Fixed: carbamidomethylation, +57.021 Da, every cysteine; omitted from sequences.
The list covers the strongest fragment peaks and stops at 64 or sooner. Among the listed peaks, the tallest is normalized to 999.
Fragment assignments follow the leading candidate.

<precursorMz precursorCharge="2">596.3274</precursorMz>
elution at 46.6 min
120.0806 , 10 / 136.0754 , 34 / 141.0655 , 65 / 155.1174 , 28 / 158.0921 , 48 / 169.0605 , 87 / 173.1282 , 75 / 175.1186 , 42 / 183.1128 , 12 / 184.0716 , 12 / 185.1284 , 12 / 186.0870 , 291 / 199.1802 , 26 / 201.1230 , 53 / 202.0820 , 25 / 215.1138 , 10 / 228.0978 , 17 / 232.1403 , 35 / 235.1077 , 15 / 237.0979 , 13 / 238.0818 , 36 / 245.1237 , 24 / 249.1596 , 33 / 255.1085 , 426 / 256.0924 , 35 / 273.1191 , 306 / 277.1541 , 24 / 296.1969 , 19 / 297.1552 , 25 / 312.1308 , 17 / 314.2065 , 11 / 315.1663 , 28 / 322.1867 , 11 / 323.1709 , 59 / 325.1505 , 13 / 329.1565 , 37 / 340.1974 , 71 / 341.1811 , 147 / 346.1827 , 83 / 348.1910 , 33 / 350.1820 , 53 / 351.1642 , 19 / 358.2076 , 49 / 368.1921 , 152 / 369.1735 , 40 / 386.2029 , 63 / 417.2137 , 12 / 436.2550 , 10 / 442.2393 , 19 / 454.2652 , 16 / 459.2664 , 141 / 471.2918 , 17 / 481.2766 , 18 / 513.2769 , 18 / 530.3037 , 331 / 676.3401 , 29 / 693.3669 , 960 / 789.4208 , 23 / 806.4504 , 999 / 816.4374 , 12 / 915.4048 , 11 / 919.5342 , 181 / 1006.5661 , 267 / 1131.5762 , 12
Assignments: 806.4504 y7, 693.3669 y6, 255.1085 b3-H2O, 530.3037 y5, 273.1191 b3, 186.0870 b2, 1006.5661 y9, 919.5342 y8, 368.1921 b4-H2O, 459.2664 y4, 169.0605 b2-NH3, 346.1827 y3, 173.1282 internal SI-CO, 386.2029 b4, 201.1230 internal SI, 358.2076 a4, 158.0921 a2, 175.1186 y1, 369.1735 b4-NH3, 329.1565 y3-NH3, 256.0924 b3-NH3, 232.1403 y2, 136.0754 imm. Y, 249.1596 internal IY-CO, 348.1910 internal IYA, 676.3401 y6-NH3, 315.1663 internal NSI, 297.1552 internal NSI-H2O, 202.0820 internal NS, 245.1237 a3, 277.1541 internal IY, 789.4208 y7-NH3, 442.2393 y4-NH3, 296.1969 internal SII-H2O, 481.2766 b5-H2O, 513.2769 y5-NH3, 235.1077 internal YA, 185.1284 internal AL, 184.0716 internal NS-H2O, 183.1128 internal SI-H2O, 314.2065 internal SII, 215.1138 y2-NH3
Putative IDs:
1) ANSIIYALNGR [near certain]
Modifications: none
Molecular formula: C52H86N16O16
Monoisotopic mass: 1190.6408 Da
Intensity explained: 88%
Bonds covered: 9 of 10
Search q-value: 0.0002
Measured neutral mass: 1190.640 Da
Residues whose order the peaks leave open: A1-N2

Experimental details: Conditions of this sample: organism: Glycine max; material: soybean protein isolate; extract: alkaline extraction, acid precipitation, soluble at pH 7.2, ultrafiltration 3 kDa. Proteolysis was carried out with trypsin. For these measurements the instrument was Orbitrap Exploris 480 and fragmentation was done by HCD.